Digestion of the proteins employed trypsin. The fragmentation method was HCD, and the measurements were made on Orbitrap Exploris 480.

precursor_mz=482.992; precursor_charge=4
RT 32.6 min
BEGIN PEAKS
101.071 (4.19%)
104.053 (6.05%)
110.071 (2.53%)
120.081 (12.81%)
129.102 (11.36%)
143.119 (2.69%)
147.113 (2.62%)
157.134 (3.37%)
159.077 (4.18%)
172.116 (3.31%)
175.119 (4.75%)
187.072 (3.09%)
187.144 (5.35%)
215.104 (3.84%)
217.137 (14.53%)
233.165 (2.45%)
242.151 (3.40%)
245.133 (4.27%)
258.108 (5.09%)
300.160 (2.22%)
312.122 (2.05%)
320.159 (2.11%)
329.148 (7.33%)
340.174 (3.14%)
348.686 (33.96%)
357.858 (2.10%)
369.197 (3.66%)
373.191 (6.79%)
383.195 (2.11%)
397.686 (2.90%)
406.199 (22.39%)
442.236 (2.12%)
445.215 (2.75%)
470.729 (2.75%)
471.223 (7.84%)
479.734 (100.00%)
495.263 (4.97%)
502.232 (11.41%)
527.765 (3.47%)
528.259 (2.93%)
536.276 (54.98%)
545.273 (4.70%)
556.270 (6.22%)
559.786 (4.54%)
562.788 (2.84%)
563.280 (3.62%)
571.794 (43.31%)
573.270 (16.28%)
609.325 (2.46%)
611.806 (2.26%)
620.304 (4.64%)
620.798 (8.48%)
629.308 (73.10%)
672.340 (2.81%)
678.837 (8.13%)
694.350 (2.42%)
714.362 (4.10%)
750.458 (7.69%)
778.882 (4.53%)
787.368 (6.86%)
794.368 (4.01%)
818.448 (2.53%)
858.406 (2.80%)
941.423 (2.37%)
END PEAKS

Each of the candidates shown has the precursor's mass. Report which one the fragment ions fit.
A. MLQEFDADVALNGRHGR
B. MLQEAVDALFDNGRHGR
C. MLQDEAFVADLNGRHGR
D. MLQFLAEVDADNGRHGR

B; MLQEAVDALFDNGRHGR. How many b and y ions does each candidate match? 8 for A, 20 for B, 6 for C and 7 for D.

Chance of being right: 0.99
Fragment ions: Imm-Q 101.071, Imm-M 104.053, Imm-H 110.071, Imm-F 120.081, int(DA-CO) 159.077, y1 175.119, int(DA) 187.072, int(VD) 215.104, a2 217.137, int(LQ) 242.151, b2 245.133, int(QE) 258.108, y8^3 320.159, int(QEA) 329.148, y6-NH3^2 340.174, y6^2 348.686, y9^3 357.858, y3 369.197, b3 373.191, y7-NH3^2 397.686, y7^2 406.199, y8-H2O^2 470.729, y8-NH3^2 471.223, y8^2 479.734, b4 502.232, y9-NH3^2 527.765, y9^2 536.276, a5 545.273, y10-H2O^2 562.788, y10-NH3^2 563.280, y10^2 571.794, b5 573.270, y11-H2O^2 620.304, y11-NH3^2 620.798, y11^2 629.308, b6 672.340, y12^2 678.837, y13^2 714.362, y14^2 778.882, b7 787.368, y7-NH3 794.368, b8 858.406